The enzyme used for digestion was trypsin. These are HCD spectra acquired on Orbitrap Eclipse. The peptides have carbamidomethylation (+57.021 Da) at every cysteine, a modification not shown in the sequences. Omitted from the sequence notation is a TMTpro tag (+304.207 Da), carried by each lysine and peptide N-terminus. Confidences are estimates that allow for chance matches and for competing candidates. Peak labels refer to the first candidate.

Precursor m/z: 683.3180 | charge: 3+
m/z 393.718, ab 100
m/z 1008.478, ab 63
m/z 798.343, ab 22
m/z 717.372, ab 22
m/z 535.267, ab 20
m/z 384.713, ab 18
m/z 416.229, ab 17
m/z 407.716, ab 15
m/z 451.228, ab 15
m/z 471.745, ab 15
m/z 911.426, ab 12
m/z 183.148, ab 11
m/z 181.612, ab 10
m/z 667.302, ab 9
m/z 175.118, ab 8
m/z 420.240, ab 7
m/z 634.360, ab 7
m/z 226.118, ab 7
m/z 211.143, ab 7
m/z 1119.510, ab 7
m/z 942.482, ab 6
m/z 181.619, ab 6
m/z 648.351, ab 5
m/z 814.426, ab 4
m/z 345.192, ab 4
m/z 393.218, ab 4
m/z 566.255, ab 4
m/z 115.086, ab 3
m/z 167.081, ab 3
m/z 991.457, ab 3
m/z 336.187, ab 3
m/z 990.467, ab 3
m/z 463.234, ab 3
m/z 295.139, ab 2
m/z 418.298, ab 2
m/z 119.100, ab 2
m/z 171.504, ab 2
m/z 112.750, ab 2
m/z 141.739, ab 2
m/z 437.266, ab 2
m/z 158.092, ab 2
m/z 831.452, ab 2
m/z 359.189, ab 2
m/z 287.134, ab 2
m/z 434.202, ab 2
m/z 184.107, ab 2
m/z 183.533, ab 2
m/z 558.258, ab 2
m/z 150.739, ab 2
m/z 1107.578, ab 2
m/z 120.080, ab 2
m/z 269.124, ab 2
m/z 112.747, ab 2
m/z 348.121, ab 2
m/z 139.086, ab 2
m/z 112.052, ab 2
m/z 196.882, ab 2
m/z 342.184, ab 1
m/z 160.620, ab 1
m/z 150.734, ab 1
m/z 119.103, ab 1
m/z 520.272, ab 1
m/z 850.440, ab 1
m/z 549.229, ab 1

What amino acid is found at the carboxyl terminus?
Arginine (R)

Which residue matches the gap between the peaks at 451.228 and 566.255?
A gap of 115.027 fits aspartate (D), residue mass 115.027.

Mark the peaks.
Imm-F at 120.080 | y1-17 at 158.092 | y1 at 175.118 | internal-PL-28 at 183.148 | internal-PL at 211.143 | y3^2 at 226.118 | y2-17 at 287.134 | internal-PLM at 342.184 | internal-MTD at 348.121 | b1 at 420.240 | y3-17 at 434.202 | y3 at 451.228 | b2 at 535.267 | y4-17 at 549.229 | internal-PLMTD at 558.258 | y4 at 566.255 | b3 at 648.351 | y5 at 667.302 | b4-98 at 717.372 | y6 at 798.343 | b5-98 at 814.426 | y7 at 911.426 | b6-98 at 942.482 | y8-18 at 990.467 | y8-17 at 991.457 | y8 at 1008.478 | b7-18 at 1119.510

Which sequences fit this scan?
  DDLS[+79.9663]PQPLMTDFER: almost certain

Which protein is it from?
Intermembrane lipid transfer protein VPS13D (VPS13D, Q5THJ4), residues 1135 to 1148.

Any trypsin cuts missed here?
The peptide contains none.

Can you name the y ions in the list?
y1, y3, y4, y5, y6, y7 and y8.